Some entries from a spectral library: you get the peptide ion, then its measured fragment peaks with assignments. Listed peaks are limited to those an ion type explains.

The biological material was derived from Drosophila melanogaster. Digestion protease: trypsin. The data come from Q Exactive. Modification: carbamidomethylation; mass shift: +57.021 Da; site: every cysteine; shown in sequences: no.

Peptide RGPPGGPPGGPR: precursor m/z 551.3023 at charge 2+
• 112.09 : 0.09 <R-NH3 immonium>
• 155.08 : 0.03 <GP internal>
• 157.11 : 0.20 <y1-H2O>
• 158.09 : 0.03 <y1-NH3>
• 175.12 : 0.09 <y1>
• 197.10 : 0.08 <b2-NH3>
• 214.13 : 0.10 <b2>
• 255.15 : 0.10 <y2-NH3>
• 272.17 : 0.02 <y2>
• 310.17 : 0.02 <b7^2>
• 312.17 : 0.06 <y3-NH3>
• 396.21 : 0.01 <y9^2>
• 444.74 : 0.09 <y10^2>
• 466.24 : 0.05 <y5-NH3>
• 522.28 : 0.13 <b6>
• 542.29 : 0.09 <precursor-H2O^2>
• 542.79 : 1.00 <precursor-NH3^2>
• 580.32 : 0.02 <y6>
• 619.33 : 0.03 <b7>
• 694.36 : 0.04 <y8>
• 773.41 : 0.11 <b9>
• 791.41 : 0.10 <y9>
• 830.43 : 0.19 <b10>
• 888.47 : 0.17 <y10>
• 927.47 : 0.02 <b11>
• 945.49 : 0.24 <y11>
Assignment confidence: 99%

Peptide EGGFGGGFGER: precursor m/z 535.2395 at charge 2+
• 84.04 : 0.07 <E-H2O immonium>
• 102.06 : 0.08 <a1>
• 120.08 : 1.00 <F immonium>
• 157.11 : 0.02 <y1-H2O>
• 159.08 : 0.04 <a2>
• 169.06 : 0.14 <b2-H2O>
• 175.12 : 0.14 <y1>
• 177.10 : 0.23 <GF-CO internal>
• 187.07 : 0.06 <b2>
• 205.10 : 0.06 <GF internal>
• 226.08 : 0.03 <b3-H2O>
• 244.09 : 0.08 <b3>
• 262.12 : 0.03 <GGF internal>
• 319.14 : 0.02 <GGFG internal>
• 344.16 : 0.02 <y3-NH3>
• 361.18 : 0.13 <y3>
• 373.15 : 0.08 <b4-H2O>
• 413.70 : 0.03 <y8^2>
• 430.17 : 0.07 <b5-H2O>
• 433.20 : 0.02 <y9-H2O^2>
• 487.19 : 0.04 <b6-H2O>
• 508.25 : 0.08 <y4>
• 565.27 : 0.16 <y5>
• 622.30 : 0.38 <y6>
• 662.29 : 0.03 <y7-NH3>
• 679.32 : 0.99 <y7>
• 826.38 : 0.08 <y8>
• 883.41 : 0.09 <y9>
• 940.44 : 0.05 <y10>
Assignment confidence: 99%

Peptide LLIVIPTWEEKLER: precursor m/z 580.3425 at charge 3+
• 159.09 : 0.04 <W immonium>
• 171.11 : 0.04 <PT-CO internal>
• 175.12 : 0.05 <y1>
• 185.17 : 0.26 <IV-CO internal>
• 199.11 : 0.06 <PT internal>
• 199.18 : 0.49 <a2>
• 213.16 : 0.33 <IV internal>
• 227.18 : 0.44 <b2>
• 304.16 : 0.02 <y2>
• 326.24 : 0.09 <LIV internal>
• 340.26 : 0.07 <b3>
• 417.24 : 0.03 <y3>
• 439.33 : 0.02 <b4>
• 495.26 : 0.09 <y7^2>
• 536.77 : 0.04 <y8-H2O^2>
• 545.34 : 0.05 <y4>
• 545.78 : 0.10 <y8^2>
• 585.30 : 0.06 <y9-H2O^2>
• 594.31 : 1.00 <y9^2>
• 641.85 : 0.01 <y10-H2O^2>
• 650.85 : 0.23 <y10^2>
• 674.38 : 0.06 <y5>
• 700.38 : 0.04 <y11^2>
• 756.92 : 0.03 <y12^2>
• 803.43 : 0.11 <y6>
• 989.51 : 0.15 <y7>
• 1090.56 : 0.11 <y8>
• 1169.59 : 0.02 <y9-H2O>
• 1187.61 : 0.54 <y9>
• 1300.69 : 0.05 <y10>
Assignment confidence: 99%

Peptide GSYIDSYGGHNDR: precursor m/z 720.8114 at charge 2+
• 110.07 : 0.02 <H immonium>
• 136.08 : 1.00 <Y immonium>
• 145.06 : 0.02 <b2>
• 175.12 : 0.23 <y1>
• 223.11 : 0.04 <SY-CO internal>
• 229.12 : 0.02 <ID internal>
• 249.16 : 0.13 <YI-CO internal>
• 251.10 : 0.05 <SY internal>
• 277.16 : 0.06 <YI internal>
• 280.13 : 0.02 <a3>
• 290.11 : 0.57 <b3-H2O>
• 290.15 : 0.04 <y2>
• 308.12 : 0.32 <b3>
• 316.15 : 0.02 <IDS internal>
• 392.18 : 0.07 <YID internal>
• 393.21 : 0.06 <a4>
• 404.19 : 0.08 <y3>
• 409.68 : 0.02 <y7^2>
• 421.21 : 0.02 <b4>
• 453.20 : 0.06 <y8^2>
• 510.71 : 0.09 <y9^2>
• 518.23 : 0.02 <b5-H2O>
• 536.24 : 0.02 <b5>
• 541.25 : 0.08 <y4>
• 567.26 : 0.12 <y10^2>
• 598.27 : 0.14 <y5>
• 638.27 : 0.02 <y6-NH3>
• 648.78 : 0.05 <y11^2>
• 655.29 : 0.49 <y6>
• 711.82 : 0.05 <precursor-H2O^2>
• 712.30 : 0.04 <precursor-NH3^2>
• 818.35 : 0.27 <y7>
• 887.37 : 0.02 <y8-H2O>
• 888.37 : 0.02 <y8-NH3>
• 905.39 : 0.52 <y8>
• 1002.40 : 0.05 <y9-H2O>
• 1003.39 : 0.07 <y9-NH3>
• 1020.41 : 0.93 <y9>
• 1115.49 : 0.02 <y10-H2O>
• 1133.50 : 0.21 <y10>
• 1296.56 : 0.02 <y11>
Assignment confidence: 99%

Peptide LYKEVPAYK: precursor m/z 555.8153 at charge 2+
• 84.04 : 0.03 <E-H2O immonium>
• 84.08 : 0.39 <K-NH3 immonium>
• 86.10 : 0.60 <L/I immonium>
• 129.10 : 1.00 <y1-H2O>
• 130.09 : 0.17 <y1-NH3>
• 136.08 : 0.78 <Y immonium>
• 141.10 : 0.06 <PA-CO internal>
• 147.11 : 0.31 <y1>
• 169.10 : 0.12 <PA internal>
• 240.13 : 0.04 <KE-H2O internal>
• 249.16 : 0.66 <a2>
• 258.14 : 0.06 <KE internal>
• 277.15 : 0.11 <b2>
• 292.17 : 0.16 <y2-H2O>
• 308.67 : 0.06 <b5-NH3^2>
• 310.18 : 0.22 <y2>
• 332.16 : 0.10 <PAY internal>
• 357.21 : 0.06 <KEV internal>
• 381.22 : 0.03 <y3>
• 409.23 : 0.24 <y7-NH3^2>
• 417.74 : 0.40 <y7^2>
• 460.25 : 0.05 <y4-H2O>
• 478.27 : 0.77 <y4>
• 499.27 : 0.23 <y8^2>
• 534.29 : 0.08 <b4>
• 577.34 : 0.22 <y5>
• 633.36 : 0.08 <b5>
• 688.37 : 0.14 <y6-H2O>
• 706.38 : 0.48 <y6>
• 801.45 : 0.07 <b7>
• 834.47 : 0.59 <y7>
• 997.54 : 0.10 <y8>
Assignment confidence: 99%

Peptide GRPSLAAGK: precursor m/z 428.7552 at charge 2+
• 60.05 : 0.06 <S immonium>
• 70.07 : 0.20 <P immonium>
• 84.08 : 0.68 <K-NH3 immonium>
• 86.10 : 0.23 <L/I immonium>
• 101.07 : 0.03 <AG-CO internal>
• 101.11 : 0.06 <K immonium>
• 129.07 : 0.04 <AG internal>
• 129.10 : 1.00 <y1-H2O>
• 130.09 : 0.45 <y1-NH3>
• 147.11 : 0.60 <y1>
• 186.12 : 0.29 <y2-H2O>
• 187.11 : 0.09 <y2-NH3>
• 197.10 : 0.29 <b2-NH3>
• 204.13 : 0.78 <y2>
• 214.13 : 0.23 <b2>
• 275.17 : 0.29 <y3>
• 291.67 : 0.11 <b6^2>
• 322.19 : 0.13 <y7^2>
• 327.19 : 0.05 <b7^2>
• 346.21 : 0.09 <y4>
• 369.21 : 0.02 <PSLA internal>
• 419.75 : 0.08 <precursor-H2O^2>
• 511.30 : 0.20 <b5>
• 554.34 : 0.16 <a6>
• 582.34 : 0.62 <b6>
• 625.38 : 0.37 <a7>
• 643.38 : 0.21 <y7>
• 653.37 : 0.42 <b7>
• 682.40 : 0.13 <a8>
• 710.39 : 0.35 <b8>
Assignment confidence: 99%